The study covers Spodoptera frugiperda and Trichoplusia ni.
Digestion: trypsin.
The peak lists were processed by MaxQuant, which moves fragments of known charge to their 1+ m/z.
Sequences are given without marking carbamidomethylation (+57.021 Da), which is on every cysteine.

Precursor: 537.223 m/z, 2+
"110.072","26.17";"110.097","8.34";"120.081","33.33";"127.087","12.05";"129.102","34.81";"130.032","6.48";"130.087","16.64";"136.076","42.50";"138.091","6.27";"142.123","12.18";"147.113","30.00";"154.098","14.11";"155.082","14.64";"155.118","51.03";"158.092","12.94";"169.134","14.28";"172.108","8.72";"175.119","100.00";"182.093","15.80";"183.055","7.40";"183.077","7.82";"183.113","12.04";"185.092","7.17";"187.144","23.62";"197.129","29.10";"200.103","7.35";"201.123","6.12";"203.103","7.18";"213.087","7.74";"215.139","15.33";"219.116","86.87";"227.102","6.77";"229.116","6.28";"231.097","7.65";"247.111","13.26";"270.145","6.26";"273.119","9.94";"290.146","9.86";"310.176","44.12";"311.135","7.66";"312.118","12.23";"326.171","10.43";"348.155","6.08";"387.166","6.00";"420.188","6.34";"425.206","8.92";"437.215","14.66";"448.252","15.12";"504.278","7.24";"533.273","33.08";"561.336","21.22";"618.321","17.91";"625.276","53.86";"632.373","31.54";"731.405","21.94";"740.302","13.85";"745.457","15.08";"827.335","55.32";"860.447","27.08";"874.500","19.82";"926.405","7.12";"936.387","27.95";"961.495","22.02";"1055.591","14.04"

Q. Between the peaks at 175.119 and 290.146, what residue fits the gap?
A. Subtraction gives 115.027, which matches the residue mass of aspartate (D) (115.027).

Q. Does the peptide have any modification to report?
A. Yes. To be listed: oxidation on M1.

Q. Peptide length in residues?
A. It contains 9 residues.

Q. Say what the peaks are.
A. 120.081 = F immonium; 158.092 = y1-NH3; 175.119 = y1; 183.113 = b2-CH4SO; 219.116 = a2; 247.111 = b2; 270.145 = b3-CH4SO; 273.119 = y2-NH3; 290.146 = y2; 420.188 = y3-NH3; 437.215 = y3; 625.276 = y5; 740.302 = y6; 827.335 = y7; 926.405 = y8

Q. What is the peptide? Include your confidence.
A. M(ox)VSDGMFDR
Reliability: very high
Also possible: none

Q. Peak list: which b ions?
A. b2.

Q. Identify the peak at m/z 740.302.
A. m/z 740.302 is labelled y6, which refers to the last 6 residues (DGMFDR), charge 1+.

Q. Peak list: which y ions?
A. y1, y2, y3, y5, y6, y7 and y8.